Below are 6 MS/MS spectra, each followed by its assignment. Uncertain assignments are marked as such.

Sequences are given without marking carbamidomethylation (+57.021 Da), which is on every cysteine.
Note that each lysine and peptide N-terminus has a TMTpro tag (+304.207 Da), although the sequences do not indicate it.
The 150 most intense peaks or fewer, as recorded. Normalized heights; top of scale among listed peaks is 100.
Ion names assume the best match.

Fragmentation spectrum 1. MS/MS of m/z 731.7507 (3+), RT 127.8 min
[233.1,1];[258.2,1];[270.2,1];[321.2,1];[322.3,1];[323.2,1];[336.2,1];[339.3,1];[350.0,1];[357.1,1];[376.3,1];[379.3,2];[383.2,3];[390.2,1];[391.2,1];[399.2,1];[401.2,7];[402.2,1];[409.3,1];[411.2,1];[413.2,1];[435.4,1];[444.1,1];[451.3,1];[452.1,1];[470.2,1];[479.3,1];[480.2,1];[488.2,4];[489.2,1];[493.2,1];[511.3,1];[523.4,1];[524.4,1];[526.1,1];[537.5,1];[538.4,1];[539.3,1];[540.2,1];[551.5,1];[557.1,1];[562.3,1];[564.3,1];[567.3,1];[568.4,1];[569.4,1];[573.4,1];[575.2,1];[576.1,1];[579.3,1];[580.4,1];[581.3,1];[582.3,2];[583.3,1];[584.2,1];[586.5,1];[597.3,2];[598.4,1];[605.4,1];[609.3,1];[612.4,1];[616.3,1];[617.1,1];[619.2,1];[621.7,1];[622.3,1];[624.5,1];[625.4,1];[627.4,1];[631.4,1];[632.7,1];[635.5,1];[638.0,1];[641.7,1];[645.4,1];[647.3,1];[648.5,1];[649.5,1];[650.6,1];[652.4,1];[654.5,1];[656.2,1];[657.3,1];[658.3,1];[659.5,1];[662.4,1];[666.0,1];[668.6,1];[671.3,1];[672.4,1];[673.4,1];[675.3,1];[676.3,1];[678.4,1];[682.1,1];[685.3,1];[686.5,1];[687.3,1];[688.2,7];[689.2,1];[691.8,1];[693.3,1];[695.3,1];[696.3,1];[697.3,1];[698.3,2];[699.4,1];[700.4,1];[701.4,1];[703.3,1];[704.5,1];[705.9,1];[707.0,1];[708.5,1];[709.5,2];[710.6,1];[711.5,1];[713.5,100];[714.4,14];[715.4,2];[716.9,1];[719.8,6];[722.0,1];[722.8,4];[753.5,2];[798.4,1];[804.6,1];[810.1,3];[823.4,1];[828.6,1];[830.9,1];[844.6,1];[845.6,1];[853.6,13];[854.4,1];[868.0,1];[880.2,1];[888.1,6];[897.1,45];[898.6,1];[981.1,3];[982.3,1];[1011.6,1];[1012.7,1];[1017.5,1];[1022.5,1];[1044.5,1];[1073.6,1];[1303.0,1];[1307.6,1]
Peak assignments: no assignments
Match: no confident match
Measured neutral mass: 2192.230 Da

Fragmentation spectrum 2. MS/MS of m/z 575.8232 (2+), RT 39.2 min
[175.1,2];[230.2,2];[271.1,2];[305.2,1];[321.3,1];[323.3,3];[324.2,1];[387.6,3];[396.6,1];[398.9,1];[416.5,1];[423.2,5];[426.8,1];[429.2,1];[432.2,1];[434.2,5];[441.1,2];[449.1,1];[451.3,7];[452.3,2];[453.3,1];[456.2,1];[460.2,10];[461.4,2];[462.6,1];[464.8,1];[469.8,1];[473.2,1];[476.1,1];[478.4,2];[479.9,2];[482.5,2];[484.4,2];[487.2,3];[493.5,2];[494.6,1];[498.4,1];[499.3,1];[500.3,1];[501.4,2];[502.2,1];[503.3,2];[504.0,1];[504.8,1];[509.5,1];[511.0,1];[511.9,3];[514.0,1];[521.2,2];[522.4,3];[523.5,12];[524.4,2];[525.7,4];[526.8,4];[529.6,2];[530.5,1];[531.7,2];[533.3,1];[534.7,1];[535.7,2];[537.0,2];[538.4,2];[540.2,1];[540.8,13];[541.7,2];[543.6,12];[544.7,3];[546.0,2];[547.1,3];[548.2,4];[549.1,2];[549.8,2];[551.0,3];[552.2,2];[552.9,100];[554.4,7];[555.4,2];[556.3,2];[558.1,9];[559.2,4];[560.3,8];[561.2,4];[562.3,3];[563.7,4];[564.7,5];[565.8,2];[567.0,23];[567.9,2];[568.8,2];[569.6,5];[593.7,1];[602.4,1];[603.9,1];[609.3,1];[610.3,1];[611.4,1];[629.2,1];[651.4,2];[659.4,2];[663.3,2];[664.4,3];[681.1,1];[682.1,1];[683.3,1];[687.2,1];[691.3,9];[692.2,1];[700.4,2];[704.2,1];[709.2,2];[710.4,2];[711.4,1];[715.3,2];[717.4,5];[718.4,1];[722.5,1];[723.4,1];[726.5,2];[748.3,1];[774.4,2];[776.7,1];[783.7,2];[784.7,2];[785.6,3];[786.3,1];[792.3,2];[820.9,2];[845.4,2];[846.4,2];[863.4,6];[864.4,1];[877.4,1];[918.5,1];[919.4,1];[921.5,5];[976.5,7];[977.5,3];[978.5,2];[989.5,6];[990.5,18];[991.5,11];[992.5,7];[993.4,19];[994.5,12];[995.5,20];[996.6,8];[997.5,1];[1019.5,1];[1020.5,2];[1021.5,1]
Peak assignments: y1 = 175.1, y4 = 460.2, y6 = 717.4, b1 = 434.2, b3 = 691.3, b4 = 792.3, b5 = 863.4, b6 = 976.5, y6-NH3 = 700.4, b4-H2O = 774.4, b5-H2O = 845.4, parent-H2O(2+) = 567.0, y4 isotope = 461.4, b3 isotope = 692.2, y6 isotope = 718.4, b5 isotope = 864.4, b6 isotope = 977.5
Match: EQETALR - 60%; something else - 40%
Measured neutral mass: 1149.632 Da

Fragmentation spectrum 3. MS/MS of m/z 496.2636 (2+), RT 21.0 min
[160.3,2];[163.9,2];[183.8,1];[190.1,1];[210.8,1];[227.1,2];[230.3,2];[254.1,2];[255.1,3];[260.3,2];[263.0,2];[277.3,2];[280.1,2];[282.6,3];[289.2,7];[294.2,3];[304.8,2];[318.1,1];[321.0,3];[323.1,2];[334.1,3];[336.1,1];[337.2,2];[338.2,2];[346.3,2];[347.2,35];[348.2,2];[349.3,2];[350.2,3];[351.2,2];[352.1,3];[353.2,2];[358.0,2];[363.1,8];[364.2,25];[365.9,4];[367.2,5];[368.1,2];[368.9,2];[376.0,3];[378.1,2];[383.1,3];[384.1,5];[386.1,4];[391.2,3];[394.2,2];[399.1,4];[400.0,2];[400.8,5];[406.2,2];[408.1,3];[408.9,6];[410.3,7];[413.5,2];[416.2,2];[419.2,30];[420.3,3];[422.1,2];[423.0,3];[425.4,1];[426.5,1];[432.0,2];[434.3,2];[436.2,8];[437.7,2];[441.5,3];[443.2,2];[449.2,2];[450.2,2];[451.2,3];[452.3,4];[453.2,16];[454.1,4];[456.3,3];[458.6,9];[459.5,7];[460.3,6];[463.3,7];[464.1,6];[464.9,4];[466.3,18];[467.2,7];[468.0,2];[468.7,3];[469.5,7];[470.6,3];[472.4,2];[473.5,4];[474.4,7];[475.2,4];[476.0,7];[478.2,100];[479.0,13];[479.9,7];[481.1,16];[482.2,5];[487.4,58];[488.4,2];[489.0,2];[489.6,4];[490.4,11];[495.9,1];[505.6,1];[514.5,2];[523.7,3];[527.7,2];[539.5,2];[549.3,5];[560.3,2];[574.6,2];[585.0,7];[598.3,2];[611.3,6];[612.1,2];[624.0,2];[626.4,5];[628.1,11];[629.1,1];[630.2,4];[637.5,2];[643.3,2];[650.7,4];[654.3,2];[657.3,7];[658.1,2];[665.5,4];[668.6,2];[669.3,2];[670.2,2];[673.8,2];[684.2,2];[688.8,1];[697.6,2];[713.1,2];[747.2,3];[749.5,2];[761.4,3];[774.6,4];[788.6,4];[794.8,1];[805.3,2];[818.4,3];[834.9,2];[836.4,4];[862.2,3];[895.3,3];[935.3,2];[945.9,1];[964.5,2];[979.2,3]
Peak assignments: no assignments
Match: unidentified
Measured neutral mass: 990.513 Da

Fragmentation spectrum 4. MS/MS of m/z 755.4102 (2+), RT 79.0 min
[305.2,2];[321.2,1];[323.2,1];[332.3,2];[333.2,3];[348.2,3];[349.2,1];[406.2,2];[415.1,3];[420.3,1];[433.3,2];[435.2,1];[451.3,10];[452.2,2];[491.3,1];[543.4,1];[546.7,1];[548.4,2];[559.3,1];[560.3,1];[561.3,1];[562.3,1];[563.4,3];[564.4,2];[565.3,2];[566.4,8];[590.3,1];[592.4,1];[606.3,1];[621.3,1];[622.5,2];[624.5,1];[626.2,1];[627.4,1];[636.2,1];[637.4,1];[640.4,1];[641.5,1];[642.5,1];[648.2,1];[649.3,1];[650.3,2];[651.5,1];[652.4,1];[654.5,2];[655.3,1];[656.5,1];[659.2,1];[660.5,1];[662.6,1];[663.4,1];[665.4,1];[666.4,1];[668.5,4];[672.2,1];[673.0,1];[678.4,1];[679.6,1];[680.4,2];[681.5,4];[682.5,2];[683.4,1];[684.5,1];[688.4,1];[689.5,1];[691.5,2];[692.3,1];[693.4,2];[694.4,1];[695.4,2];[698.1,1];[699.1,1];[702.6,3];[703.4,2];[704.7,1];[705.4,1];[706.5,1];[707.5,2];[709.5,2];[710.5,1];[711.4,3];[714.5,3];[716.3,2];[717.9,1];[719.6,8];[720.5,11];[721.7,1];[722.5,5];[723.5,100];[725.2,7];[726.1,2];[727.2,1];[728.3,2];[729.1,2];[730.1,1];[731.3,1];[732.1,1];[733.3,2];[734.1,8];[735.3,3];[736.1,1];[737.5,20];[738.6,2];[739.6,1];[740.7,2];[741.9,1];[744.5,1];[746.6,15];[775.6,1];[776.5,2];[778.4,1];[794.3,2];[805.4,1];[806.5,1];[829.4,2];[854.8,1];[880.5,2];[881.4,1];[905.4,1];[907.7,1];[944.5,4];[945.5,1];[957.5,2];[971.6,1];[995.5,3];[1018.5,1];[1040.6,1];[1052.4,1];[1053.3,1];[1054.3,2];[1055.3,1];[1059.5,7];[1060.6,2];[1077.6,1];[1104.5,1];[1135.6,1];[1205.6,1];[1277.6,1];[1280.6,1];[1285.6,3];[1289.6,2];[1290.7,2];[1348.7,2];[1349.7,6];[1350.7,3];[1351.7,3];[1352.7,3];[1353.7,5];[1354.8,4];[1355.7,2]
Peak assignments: no assignments
Match: unassigned
Measured neutral mass: 1508.806 Da

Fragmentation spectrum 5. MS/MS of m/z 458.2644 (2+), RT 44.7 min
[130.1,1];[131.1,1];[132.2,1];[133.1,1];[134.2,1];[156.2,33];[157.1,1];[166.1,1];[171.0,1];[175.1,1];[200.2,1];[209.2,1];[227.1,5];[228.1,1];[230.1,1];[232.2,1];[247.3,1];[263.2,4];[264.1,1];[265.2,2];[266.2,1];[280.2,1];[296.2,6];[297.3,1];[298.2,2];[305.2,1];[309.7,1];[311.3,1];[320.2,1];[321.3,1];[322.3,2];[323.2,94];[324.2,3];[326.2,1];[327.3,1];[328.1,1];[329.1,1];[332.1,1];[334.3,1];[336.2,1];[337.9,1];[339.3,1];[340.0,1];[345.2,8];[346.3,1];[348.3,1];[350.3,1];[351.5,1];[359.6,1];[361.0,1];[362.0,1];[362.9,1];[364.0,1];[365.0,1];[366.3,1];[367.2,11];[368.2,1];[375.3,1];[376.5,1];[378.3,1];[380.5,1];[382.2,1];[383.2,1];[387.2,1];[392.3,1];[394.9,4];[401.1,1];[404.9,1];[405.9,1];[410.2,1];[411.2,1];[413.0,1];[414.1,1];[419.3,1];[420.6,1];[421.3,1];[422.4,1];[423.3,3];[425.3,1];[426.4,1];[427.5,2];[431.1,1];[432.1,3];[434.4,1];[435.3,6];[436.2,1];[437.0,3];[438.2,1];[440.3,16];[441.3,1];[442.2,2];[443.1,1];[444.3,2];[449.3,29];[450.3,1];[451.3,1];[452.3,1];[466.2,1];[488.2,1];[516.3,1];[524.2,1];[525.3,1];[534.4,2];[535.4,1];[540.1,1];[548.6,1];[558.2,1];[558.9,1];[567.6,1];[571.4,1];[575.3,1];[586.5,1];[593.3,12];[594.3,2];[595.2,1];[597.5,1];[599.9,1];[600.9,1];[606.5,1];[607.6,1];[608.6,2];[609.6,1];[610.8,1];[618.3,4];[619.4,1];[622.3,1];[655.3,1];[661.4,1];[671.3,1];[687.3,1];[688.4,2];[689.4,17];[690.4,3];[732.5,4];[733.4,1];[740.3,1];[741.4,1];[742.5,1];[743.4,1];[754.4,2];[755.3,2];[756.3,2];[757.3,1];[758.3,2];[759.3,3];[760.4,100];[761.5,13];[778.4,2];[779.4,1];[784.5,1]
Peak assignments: no assignments
Match: unassigned
Measured neutral mass: 914.514 Da

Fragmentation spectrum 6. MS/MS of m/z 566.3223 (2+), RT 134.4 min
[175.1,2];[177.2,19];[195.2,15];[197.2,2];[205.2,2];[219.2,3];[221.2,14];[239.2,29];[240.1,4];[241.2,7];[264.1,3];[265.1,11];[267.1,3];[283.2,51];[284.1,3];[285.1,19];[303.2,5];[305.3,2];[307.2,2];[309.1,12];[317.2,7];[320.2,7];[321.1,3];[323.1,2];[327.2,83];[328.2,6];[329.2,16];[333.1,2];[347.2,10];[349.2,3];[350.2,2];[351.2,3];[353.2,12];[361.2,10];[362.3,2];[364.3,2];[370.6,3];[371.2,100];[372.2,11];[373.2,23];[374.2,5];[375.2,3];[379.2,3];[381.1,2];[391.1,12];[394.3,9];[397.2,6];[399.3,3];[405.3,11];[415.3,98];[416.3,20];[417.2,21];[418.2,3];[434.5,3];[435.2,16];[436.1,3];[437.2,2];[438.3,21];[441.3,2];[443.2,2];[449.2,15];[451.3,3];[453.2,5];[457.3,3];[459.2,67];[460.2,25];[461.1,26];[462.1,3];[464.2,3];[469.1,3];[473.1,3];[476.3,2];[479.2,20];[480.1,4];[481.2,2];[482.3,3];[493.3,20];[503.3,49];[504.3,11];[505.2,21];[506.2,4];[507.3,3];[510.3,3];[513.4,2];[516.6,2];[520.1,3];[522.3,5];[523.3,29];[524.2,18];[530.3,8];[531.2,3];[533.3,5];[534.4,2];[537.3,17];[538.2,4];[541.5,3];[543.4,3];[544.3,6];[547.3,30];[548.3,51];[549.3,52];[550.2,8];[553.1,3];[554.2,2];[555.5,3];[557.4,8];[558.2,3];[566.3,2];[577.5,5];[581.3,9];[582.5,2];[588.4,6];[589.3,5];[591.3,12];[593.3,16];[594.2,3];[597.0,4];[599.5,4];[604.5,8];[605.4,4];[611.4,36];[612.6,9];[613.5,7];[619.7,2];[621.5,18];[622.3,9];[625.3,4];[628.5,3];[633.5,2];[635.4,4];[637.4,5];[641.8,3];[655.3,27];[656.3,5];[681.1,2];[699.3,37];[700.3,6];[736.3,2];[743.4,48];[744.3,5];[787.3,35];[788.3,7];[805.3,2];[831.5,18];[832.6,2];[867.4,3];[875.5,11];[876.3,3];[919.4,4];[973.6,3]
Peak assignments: no assignments
Match: no reliable match
Measured neutral mass: 1130.630 Da

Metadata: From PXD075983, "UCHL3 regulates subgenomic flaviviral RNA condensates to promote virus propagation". In terms of species, the sample is from Homo sapiens. Conditions of this sample: strain: HEK293; material: streptavidin pulldown of cell lysate; extract: biotinylated proteins (BASU proximity labelling, streptavidin enrichment); mixed conditions: ZIKV sfRNA-BoxB or control RNA motif, Zika virus or mock infection. Proteolytic enzyme: trypsin. Mass spectrometer: Q Exactive HF. Fragmentation method: CID. Fragment m/z values are accurate only to about 0.5.